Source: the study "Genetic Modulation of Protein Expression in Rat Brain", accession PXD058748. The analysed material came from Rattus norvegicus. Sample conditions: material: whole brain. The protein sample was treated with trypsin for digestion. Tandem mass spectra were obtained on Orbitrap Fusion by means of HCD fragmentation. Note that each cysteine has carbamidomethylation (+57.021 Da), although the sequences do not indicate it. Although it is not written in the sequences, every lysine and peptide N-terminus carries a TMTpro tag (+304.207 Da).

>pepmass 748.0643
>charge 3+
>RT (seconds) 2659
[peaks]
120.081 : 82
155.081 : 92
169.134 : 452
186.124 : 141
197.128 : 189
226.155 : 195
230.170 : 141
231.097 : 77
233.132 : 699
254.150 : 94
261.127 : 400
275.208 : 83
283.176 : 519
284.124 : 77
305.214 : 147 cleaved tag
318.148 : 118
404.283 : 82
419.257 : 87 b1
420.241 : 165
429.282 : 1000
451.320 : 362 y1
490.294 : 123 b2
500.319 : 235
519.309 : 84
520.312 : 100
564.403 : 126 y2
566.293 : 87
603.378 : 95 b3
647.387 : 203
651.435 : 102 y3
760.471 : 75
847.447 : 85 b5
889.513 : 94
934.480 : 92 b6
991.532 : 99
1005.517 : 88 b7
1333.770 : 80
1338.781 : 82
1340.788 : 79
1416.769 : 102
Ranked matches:
* NALEDSAPSGSEESLK - 0.99
PTMs: only the fixed ones; Precursor error: +4.0 ppm; Matched intensity: 18%; Cleavages seen: 9 of 15; Organism: Rattus norvegicus; Measured neutral mass: 2241.171 Da